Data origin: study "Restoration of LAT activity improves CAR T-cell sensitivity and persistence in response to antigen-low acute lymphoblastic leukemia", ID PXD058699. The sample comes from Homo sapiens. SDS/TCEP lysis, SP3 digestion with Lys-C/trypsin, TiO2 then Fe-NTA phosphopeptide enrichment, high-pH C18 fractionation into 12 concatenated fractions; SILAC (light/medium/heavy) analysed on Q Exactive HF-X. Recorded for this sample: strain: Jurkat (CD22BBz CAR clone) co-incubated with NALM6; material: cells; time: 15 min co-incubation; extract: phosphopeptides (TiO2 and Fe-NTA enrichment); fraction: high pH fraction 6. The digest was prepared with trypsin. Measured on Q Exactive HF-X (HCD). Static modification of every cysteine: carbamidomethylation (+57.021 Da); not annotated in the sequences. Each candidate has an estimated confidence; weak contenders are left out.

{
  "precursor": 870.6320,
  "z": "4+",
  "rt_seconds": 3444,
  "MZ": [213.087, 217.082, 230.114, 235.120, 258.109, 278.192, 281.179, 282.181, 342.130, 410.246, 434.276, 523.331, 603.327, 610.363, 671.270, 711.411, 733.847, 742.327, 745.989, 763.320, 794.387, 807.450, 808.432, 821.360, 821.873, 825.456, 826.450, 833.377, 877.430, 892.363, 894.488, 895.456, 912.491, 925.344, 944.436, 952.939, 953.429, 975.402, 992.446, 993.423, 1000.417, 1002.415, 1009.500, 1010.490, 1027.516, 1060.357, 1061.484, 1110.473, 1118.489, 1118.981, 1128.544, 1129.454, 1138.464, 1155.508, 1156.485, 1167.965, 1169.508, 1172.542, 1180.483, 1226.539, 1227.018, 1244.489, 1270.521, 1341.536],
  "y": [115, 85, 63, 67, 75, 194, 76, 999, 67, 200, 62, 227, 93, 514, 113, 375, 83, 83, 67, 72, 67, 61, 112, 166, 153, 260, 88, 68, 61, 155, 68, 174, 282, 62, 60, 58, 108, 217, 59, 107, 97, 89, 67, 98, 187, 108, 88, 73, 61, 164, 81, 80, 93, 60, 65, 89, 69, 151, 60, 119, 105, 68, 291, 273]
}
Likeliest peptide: QEVES[Phospho]EEEK[Label:2H(4)]PDR[Label:13C(6)]MDIDSEDTDSNTSLQTR[Label:13C(6)]
Reliability: moderate
Other contenders: QEVESEEEK[Label:2H(4)]PDR[Label:13C(6)]MDIDS[Phospho]EDTDSNTSLQTR[Label:13C(6)] [very low]
Localization is not certain.
Protein: Cysteine-rich protein 2-binding protein (KAT14, Q9H8E8)
Residues: 412-440
Observed mass: 3478.499 Da
Annotated peaks (top candidate): 213.087 (PD internal), 217.082 (SE internal), 230.114 (a2), 258.109 (b2), 410.246 (y3), 523.331 (y4), 610.363 (y5), 711.411 (y6), 807.450 (y7-H2O), 808.432 (y7-NH3), 825.456 (y7), 895.456 (y8-NH3), 912.491 (y8), 1002.415 (b16-NH3^2), 1009.500 (y9-H2O), 1010.490 (y9-NH3), 1027.516 (y9), 1167.965 (b19-NH3^2), 1227.018 (b20^2)